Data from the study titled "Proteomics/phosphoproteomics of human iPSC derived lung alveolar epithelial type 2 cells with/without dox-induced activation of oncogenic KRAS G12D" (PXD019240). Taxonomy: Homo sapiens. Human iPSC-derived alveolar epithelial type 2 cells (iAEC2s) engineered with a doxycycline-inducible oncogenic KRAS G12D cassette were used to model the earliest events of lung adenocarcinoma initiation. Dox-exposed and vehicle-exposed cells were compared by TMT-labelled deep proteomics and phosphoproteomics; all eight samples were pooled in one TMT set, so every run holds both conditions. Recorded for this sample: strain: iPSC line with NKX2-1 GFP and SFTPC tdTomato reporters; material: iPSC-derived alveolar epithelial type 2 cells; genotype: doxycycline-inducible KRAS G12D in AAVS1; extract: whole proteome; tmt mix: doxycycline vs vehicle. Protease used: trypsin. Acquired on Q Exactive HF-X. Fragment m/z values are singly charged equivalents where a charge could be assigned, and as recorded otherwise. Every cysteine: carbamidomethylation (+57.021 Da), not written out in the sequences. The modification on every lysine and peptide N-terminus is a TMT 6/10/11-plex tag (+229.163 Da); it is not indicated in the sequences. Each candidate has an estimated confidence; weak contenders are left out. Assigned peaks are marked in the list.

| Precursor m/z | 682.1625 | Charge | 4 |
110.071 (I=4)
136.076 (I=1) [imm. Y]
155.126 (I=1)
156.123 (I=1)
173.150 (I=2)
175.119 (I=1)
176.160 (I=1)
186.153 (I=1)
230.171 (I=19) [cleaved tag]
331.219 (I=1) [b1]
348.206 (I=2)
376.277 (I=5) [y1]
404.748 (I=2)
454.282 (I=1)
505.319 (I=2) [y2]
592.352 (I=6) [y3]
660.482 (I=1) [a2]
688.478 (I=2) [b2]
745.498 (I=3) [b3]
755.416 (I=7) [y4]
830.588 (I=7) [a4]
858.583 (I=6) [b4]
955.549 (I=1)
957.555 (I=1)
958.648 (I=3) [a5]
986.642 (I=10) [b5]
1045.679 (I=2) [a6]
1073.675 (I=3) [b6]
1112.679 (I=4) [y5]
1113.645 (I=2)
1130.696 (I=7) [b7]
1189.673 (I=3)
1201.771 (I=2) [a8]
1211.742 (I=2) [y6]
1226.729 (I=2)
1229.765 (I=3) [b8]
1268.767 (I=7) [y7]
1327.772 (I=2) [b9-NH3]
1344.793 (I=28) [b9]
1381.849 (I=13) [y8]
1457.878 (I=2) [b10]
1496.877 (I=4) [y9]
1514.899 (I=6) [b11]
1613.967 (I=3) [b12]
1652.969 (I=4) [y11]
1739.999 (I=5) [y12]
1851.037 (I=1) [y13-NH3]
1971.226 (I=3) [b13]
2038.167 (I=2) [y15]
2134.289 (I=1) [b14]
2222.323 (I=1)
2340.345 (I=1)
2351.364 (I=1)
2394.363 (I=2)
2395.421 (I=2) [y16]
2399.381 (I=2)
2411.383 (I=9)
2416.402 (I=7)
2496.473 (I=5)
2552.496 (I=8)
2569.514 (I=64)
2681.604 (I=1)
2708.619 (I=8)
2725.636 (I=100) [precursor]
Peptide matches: {"TKGLQSGVDIGVKYSEK": "confident"}
Error: +0.4 ppm; Bond coverage: 16 of 16; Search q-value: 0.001; Protein match: Calponin-2 (CNN2, Q99439); Location: 133-149; Organism: Homo sapiens; Precursor neutral mass: 2724.621 Da; Order not shown by the fragments: none